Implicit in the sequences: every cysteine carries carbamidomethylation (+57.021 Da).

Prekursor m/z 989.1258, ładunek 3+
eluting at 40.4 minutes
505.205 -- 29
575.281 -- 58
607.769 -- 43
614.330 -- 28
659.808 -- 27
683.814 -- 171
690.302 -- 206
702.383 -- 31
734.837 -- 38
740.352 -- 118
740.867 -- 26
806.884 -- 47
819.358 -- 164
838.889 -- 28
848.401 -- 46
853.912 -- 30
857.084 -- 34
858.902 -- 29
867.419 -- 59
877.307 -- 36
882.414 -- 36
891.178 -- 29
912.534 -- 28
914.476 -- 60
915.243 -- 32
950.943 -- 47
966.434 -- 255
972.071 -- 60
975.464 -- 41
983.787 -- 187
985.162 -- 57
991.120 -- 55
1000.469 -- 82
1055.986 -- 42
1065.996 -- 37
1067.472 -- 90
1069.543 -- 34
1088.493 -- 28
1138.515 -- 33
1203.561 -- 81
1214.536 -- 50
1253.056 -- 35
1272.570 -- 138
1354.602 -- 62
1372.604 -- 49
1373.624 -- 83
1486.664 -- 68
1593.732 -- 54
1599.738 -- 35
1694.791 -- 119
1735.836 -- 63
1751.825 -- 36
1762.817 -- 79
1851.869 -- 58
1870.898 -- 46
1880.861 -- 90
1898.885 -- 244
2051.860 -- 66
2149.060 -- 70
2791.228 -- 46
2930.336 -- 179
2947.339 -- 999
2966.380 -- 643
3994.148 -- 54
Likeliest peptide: RQTDLSNVSSDYLNTGFTFEDNGTQR
How sure: almost certain, 99%
Next best: nothing close
Mods: none
Chemical formula: C124H189N37O48
Theoretical neutral mass: 2964.3486 Da
Cleavages seen: 15 of 25
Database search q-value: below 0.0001
Protein match: SusC-like TonB-dependent receptor (Fjoh_1405, A5FK31)
Organism: Flavobacterium johnsoniae
Residues whose order the peaks leave open: R1-L5, S6-V8, S9-D11, G23-Q25
Assigned peaks:
575.281 → y5+
819.358 → y7+
966.434 → y8+
1067.472 → y9+
1214.536 → y10+
607.769 → y10++
1372.604 → y12+
1486.664 → y13+
1599.738 → y14+
1762.817 → y15+
2051.860 → y18+
614.330 → b5+
914.476 → b8+
1203.561 → b11+
683.814 → b12++
740.352 → b13++
1593.732 → b14+
1694.791 → b15+
1751.825 → b16+
1898.885 → b17+
1000.469 → b18++
1138.515 → b20++
1253.056 → b22++
2791.228 → b25+
1354.602 → y12-H2O+
734.837 → y13-H2O++
838.889 → b15-H2O++
867.419 → b16-H2O++
1880.861 → b17-H2O+
1272.570 → b23-H2O++
1870.898 → a17+

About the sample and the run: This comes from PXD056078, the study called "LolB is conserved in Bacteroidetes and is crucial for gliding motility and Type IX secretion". Sample organism: Flavobacterium johnsoniae. Digestion: trypsin. Measured on timsTOF Pro.